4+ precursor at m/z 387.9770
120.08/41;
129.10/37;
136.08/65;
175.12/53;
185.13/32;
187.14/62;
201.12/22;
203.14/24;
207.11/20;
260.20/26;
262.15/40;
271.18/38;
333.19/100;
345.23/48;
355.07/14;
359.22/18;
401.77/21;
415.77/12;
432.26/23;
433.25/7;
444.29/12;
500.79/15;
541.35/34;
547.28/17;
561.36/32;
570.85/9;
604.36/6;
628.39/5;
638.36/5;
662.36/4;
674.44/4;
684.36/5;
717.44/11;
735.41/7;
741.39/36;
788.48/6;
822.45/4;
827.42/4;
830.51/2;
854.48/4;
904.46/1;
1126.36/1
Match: HGKAPILIATDVASR
Estimated probability: 0.99
Also possible: none close
Modified residues: none
Molecular formula: C68H117N21O20
Share of listed intensity explained: 30%
Backbone bonds with an ion: 8 of 14
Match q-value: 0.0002
Measured neutral mass: 1547.879 Da
Order taken from the database: H1-I6, A9-T10
Fragment assignments: y1+ 175.12, y2+ 262.15, y3+ 333.19, b7++ 359.22, b8++ 415.77, y4+ 432.26, y5+ 547.28, b6+ 604.36, b7+ 717.44

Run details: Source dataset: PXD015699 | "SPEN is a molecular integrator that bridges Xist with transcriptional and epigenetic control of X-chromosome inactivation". Sample: Mus musculus. The peptides result from digestion with trypsin. Instrument used: Q Exactive HF-X. Fragmentation used: HCD.